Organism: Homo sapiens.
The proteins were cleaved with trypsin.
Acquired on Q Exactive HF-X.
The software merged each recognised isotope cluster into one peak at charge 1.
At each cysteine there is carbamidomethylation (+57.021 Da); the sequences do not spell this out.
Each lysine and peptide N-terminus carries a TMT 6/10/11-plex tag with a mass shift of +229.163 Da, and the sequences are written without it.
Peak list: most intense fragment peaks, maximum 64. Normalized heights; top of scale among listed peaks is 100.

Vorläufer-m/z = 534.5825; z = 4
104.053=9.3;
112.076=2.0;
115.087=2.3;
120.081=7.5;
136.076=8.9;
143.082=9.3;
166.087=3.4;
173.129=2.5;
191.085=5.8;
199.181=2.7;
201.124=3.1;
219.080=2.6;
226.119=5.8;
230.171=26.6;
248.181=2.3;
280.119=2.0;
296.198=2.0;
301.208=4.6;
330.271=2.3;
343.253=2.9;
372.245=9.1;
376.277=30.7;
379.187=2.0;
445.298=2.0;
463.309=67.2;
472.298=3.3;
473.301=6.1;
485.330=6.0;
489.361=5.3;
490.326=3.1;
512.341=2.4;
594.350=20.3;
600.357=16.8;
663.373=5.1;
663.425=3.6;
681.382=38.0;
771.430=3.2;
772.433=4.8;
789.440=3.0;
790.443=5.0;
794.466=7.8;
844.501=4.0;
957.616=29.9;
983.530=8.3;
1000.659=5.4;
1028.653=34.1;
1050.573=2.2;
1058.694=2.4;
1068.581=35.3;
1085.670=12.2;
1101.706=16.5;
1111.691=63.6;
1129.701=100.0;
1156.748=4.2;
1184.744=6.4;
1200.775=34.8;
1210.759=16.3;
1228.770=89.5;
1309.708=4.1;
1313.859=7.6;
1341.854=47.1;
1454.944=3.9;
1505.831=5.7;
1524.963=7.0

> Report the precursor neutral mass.
2134.301 Da, calculated as (m/z − 1.00728) × 4.

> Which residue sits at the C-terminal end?
K = lysine.

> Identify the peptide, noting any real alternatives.
AALDKATVLLSMSK
Conf.: confident

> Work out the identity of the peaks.
104.053 is immonium M, 173.129 is internal-TV-CO, 191.085 is internal-SM-CO, 201.124 is internal-TV, 219.080 is internal-SM, 230.171 is cleaved tag, 301.208 is b(1), 372.245 is b(2), 376.277 is y(1), 445.298 is y(2)-H2O, 463.309 is y(2), 485.330 is b(3), 594.350 is y(3), 600.357 is b(4), 663.373 is y(4)-H2O, 681.382 is y(4), 794.466 is y(5), 957.616 is b(5), 1000.659 is a(6), 1028.653 is b(6), 1101.706 is a(7), 1111.691 is b(7)-H2O, 1129.701 is b(7), 1200.775 is a(8), 1210.759 is b(8)-H2O, 1228.770 is b(8), 1313.859 is a(9), 1341.854 is b(9), 1454.944 is b(10)

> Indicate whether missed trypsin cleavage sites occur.
Uncut after K5; total 1.

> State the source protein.
Programmed cell death protein 4 (PDCD4, Q53EL6), residues 293 to 306.

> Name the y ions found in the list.
y1, y2, y3, y4 and y5.